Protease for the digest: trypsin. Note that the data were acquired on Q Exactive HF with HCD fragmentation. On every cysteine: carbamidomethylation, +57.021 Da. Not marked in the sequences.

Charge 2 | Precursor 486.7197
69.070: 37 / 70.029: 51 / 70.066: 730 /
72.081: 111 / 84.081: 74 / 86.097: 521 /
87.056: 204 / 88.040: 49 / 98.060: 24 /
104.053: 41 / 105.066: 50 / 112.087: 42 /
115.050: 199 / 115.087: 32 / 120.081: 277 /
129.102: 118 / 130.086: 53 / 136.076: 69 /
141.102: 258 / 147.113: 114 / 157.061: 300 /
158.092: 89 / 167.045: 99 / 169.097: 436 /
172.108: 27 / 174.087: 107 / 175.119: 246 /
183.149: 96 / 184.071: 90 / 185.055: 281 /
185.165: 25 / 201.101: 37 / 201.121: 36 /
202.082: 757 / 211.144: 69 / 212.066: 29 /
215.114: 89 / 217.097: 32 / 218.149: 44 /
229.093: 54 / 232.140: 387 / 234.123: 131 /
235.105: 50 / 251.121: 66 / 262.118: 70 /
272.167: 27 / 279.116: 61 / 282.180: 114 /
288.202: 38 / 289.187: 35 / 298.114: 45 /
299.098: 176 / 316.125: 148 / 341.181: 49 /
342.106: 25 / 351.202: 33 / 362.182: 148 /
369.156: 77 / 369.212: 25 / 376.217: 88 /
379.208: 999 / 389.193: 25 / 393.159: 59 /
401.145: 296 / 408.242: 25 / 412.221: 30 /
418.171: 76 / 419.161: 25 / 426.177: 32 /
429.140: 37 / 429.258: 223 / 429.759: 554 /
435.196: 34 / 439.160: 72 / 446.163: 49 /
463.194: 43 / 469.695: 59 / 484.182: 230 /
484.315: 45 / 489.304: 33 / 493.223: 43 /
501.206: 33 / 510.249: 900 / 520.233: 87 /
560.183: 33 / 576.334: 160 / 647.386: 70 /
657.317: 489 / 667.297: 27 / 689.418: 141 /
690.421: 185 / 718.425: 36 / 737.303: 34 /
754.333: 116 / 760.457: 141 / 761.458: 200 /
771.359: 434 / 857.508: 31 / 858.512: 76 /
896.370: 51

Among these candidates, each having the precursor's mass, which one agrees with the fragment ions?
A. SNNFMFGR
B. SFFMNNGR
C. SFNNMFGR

Option A. How many b and y ions does each candidate match? 9 for A, 3 for B and 6 for C.

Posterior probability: 0.99
Peak assignments: 175.119 -> y(1), 232.140 -> y(2), 379.208 -> y(3), 510.249 -> y(4), 657.317 -> y(5), 771.359 -> y(6), 202.082 -> b(2), 316.125 -> b(3), 463.194 -> b(4), 158.092 -> y(1)-NH3, 215.114 -> y(2)-NH3, 362.182 -> y(3)-NH3, 493.223 -> y(4)-NH3, 754.333 -> y(6)-NH3, 184.071 -> b(2)-H2O, 185.055 -> b(2)-NH3, 298.114 -> b(3)-H2O, 299.098 -> b(3)-NH3, 446.163 -> b(4)-NH3, 174.087 -> a(2), 435.196 -> a(4), 229.093 -> internal-NN, 234.123 -> internal-NF-CO, 251.121 -> internal-FM-CO, 262.118 -> internal-NF, 279.116 -> internal-FM, 393.159 -> internal-NFM, 87.056 -> imm. N, 104.053 -> imm. M, 112.087 -> imm. R-NH3, 120.081 -> imm. F
Probable co-eluting peptide: IPAISISAAK/2 at m/z 485.80, with 147.113 -> y(1), 211.144 -> b(2), 218.149 -> y(2), 282.180 -> b(3), 289.187 -> y(3), 376.217 -> y(4), 489.304 -> y(5), 576.334 -> y(6), 689.418 -> y(7), 760.457 -> y(8), 857.508 -> y(9)